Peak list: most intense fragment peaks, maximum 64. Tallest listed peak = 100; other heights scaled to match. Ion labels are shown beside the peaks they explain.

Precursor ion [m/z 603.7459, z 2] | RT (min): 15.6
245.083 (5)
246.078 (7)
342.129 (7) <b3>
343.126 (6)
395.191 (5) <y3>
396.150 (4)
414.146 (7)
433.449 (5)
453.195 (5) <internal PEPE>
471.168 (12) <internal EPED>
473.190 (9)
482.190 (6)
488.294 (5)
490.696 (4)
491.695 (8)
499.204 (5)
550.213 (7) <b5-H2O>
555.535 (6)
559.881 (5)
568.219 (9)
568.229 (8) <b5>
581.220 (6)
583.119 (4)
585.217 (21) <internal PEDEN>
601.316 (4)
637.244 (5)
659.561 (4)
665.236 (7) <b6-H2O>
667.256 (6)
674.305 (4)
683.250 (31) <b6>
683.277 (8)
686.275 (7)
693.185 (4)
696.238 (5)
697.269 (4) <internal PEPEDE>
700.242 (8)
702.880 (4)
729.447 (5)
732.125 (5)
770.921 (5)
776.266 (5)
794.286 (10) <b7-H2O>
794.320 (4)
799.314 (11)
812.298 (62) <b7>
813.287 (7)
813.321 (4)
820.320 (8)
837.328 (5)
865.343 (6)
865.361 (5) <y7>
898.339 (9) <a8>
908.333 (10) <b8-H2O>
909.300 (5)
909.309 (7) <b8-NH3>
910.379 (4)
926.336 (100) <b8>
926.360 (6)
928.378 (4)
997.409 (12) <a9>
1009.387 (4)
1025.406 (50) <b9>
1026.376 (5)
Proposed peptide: DPEPEDENVY - very high, 99%
Calculated mass: 1205.4724 Da
Precursor error: +4.0 ppm
From protein: NADH dehydrogenase [ubiquinone] 1 beta subcomplex subunit 11, mitochondrial (Ndufb11, O09111)
Precursor neutral mass: 1205.477 Da
Residues the ladder does not order: D1-E3, P4-E5

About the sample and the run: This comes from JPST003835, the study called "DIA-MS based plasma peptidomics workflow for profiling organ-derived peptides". The sample originates from Mus musculus. Experimental condition: material: liver; extract: endogenous peptide extract. Protease: none. Analysis was carried out on timsTOF HT.